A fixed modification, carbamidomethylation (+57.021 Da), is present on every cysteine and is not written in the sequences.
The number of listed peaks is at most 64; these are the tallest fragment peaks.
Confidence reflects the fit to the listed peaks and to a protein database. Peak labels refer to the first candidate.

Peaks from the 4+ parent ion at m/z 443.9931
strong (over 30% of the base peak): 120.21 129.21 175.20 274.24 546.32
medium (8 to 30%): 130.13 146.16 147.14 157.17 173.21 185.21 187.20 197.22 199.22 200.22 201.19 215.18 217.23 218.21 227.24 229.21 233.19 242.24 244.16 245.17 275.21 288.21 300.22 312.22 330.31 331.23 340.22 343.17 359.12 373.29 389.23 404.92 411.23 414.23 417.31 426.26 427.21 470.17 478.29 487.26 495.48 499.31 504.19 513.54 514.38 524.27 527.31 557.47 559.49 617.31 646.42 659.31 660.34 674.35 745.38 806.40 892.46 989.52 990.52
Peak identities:
175.20  y1 +R
288.21  y2 +L
404.92  y7++
557.47  y10++ +SAF
244.16  b2 +RS
470.17  b4 +PE
646.42  b11++
129.21  a1
478.29  y8++ or y12+++
120.21  immonium F
Top candidate: RSPEW[Trp->Kynurenin]SAFGIRPPLR (90%)
Mods: oxidation to kynurenine on W5
Formula: C80H125N25O21
Matched intensity: 23%
Backbone bonds with an ion: 7 of 14
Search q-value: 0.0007
From protein: Right origin-binding protein (rob, P0ACI1)
Position in protein: 105-119
Taxon: Escherichia coli
Order taken from the database: R1-S2, P3-E4, S6-F8, G9-R11

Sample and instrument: Species sampled: Escherichia coli. Clinical Escherichia coli and Klebsiella pneumoniae isolates were profiled by whole genome sequencing, broth microdilution susceptibility testing and shotgun proteomics to see which antimicrobial resistance proteins can be detected by LC-MS/MS and explain resistance to beta-lactams, aminoglycosides and fluoroquinolones. Protein abundances, including porins, were compared between resistant and susceptible isolates. Experimental condition: material: cell pellet; medium: Mueller-Hinton II broth; time: overnight culture. Protease for the digest: trypsin. The instrument in this experiment was Orbitrap Fusion Lumos; ions were fragmented by HCD. Fragments were measured at unit resolution, so match them within 0.5 m/z.